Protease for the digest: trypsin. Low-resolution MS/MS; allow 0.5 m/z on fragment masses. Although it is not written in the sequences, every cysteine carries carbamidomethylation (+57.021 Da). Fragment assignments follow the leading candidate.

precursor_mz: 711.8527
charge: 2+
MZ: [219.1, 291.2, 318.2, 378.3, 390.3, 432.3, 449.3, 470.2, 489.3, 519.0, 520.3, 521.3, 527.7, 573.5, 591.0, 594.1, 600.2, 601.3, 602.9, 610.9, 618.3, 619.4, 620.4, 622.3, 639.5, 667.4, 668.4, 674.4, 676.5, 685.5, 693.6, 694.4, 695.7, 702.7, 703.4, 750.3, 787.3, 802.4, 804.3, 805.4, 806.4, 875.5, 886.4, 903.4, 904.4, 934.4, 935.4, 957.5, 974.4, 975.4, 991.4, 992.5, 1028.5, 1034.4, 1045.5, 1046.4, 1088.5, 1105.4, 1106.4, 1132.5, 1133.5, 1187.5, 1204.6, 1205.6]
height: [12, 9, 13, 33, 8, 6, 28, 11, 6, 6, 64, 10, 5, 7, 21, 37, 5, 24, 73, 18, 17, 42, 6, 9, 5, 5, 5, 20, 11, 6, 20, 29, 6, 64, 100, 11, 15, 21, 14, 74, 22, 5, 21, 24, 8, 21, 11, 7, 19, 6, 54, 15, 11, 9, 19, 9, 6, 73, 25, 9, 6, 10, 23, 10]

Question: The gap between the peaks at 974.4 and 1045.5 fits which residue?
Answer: The residue matching the gap of 71.1 is alanine (A), residue mass 71.0.

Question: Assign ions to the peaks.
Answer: 291.2 [y3 +SGK] | 378.3 [y4 +S] | 449.3 [y5 +A] | 520.3 [y6 +A] | 619.4 [y7 +V] | 805.4 [y8 +W] | 934.4 [y9 +E] | 991.4 [y10 +G] | 1105.4 [y11 +N] | 1204.6 [y12 +V] | 602.9 [y12^2+] | 676.5 [y13^2+ +F] | 219.1 [b2 +AF] | 318.2 [b3 +V] | 432.3 [b4 +N] | 489.3 [b5 +G] | 618.3 [b6 +E] | 804.3 [b7 +W] | 903.4 [b8 +V] | 974.4 [b9 +A] | 1045.5 [b10 +A] | 1132.5 [b11 +S] | 1088.5 [y11-17] | 1187.5 [y12-17] | 667.4 [y13-18^2+] | 600.2 [b6-18] | 601.3 [b6-17] | 787.3 [b7-17] | 886.4 [b8-17] | 957.5 [b9-17] | 1028.5 [b10-17] | 875.5 [a8] | 702.7 [prec-18^2+] | 521.3 [y6 13C] | 620.4 [y7 13C] | 806.4 [y8 13C] | 904.4 [b8 13C] | 935.4 [y9 13C] | 975.4 [b9 13C] | 992.5 [y10 13C] | 1046.4 [b10 13C] | 1106.4 [y11 13C] | 1133.5 [b11 13C] | 1205.6 [y12 13C]

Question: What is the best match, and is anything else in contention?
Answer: {"AFVNGEWVAASSGK": "99%"}